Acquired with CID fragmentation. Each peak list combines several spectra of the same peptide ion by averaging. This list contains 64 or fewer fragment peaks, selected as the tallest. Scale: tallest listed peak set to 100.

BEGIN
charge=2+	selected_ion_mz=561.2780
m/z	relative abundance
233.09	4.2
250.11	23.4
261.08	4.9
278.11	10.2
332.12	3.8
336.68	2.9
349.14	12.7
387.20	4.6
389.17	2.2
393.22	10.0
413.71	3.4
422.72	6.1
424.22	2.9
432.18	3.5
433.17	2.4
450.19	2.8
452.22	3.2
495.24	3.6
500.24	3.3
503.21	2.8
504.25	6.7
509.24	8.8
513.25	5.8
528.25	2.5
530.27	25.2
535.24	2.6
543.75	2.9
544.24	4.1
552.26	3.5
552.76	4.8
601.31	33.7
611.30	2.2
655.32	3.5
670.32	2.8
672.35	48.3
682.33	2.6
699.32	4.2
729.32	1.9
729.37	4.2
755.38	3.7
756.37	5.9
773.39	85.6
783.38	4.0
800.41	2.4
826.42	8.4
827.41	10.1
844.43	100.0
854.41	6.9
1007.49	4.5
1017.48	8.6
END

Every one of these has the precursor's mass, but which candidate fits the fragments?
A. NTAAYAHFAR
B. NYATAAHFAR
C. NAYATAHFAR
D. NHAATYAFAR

Option: B; peptide: NYATAAHFAR. b and y ions that find a matching peak: 6 for A, 15 for B, 9 for C and 5 for D.

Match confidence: 99%
Peak annotations: 393.22: y3, 530.27: y4, 601.31: y5, 672.35: y6, 336.68: y6++, 773.39: y7, 387.20: y7++, 844.43: y8, 422.72: y8++, 1007.49: y9, 504.25: y9++, 278.11: b2, 349.14: b3, 450.19: b4, 729.32: b7, 513.25: y4-NH3, 655.32: y6-NH3, 755.38: y7-H2O, 756.37: y7-NH3, 826.42: y8-H2O, 827.41: y8-NH3, 413.71: y8-H2O++, 495.24: y9-H2O++, 261.08: b2-NH3, 332.12: b3-NH3, 432.18: b4-H2O, 433.17: b4-NH3, 503.21: b5-H2O, 250.11: a2, 552.26: prec-H2O++, 552.76: prec-NH3++